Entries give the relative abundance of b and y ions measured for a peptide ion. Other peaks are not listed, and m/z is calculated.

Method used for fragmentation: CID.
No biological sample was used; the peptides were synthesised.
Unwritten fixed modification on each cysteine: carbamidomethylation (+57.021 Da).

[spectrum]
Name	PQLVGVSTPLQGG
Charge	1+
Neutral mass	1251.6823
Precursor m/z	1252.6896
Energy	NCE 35
#Mass	norm. int.	ion
1120.636	1.00	b11+
594.361	0.61	b6+
782.441	0.57	b8+
471.256	0.52	y5+
815.426	0.49	y9+
914.494	0.28	y10+
1027.578	0.25	y11+
992.578	0.24	b10+
1177.658	0.24	b12+
572.304	0.20	y6+
438.271	0.15	b4+
495.293	0.13	b5+
681.393	0.11	b7+
659.336	0.10	y7+
758.404	0.10	y8+
1155.637	0.06	y12+
879.493	0.05	b9+

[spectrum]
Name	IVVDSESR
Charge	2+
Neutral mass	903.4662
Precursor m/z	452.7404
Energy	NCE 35
#Mass	norm. int.	ion
692.321	1.00	y6+
213.160	0.33	b2+
593.253	0.17	y5+
312.228	0.05	b3+
478.226	0.05	y4+
346.664	0.03	y6++
791.389	0.03	y7+
175.119	0.02	y1+
262.151	0.02	y2+
427.255	0.02	b4+
391.194	0.01	y3+

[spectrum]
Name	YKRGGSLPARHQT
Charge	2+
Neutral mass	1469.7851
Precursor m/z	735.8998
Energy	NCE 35
#Mass	norm. int.	ion
676.371	1.00	b12++
612.321	0.41	y5+
590.321	0.36	y11++
709.374	0.28	y6+
543.812	0.27	b10++
1023.533	0.27	y10+
1086.617	0.19	b10+
385.183	0.17	y3+
654.368	0.17	y12++
762.426	0.16	b7+
930.516	0.10	b9+
448.267	0.09	b3+
465.761	0.06	b9++
822.458	0.06	y7+
248.124	0.05	y2+
430.243	0.05	b8++
909.490	0.05	y8+
541.284	0.04	y4+
325.174	0.02	b6++
859.478	0.02	b8+
1179.634	0.02	y11+
562.310	0.01	b5+

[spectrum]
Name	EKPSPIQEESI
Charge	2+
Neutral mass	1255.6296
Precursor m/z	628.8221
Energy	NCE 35
#Mass	norm. int.	ion
563.275	1.00	b10++
999.499	0.62	y9+
564.301	0.58	y10++
605.278	0.40	y5+
815.415	0.23	y7+
1038.510	0.15	b9+
539.282	0.14	b5+
442.230	0.12	b4+
219.134	0.11	y2+
780.425	0.11	b7+
652.366	0.10	b6+
477.219	0.07	y4+
718.362	0.07	y6+
909.468	0.07	b8+
355.198	0.06	b3+
519.759	0.06	b9++
455.237	0.05	b8++
258.145	0.03	b2+
270.145	0.03	b5++
326.687	0.03	b6++
390.716	0.03	b7++
902.447	0.03	y8+
1125.542	0.03	b10+
348.177	0.02	y3+
1127.594	0.01	y10+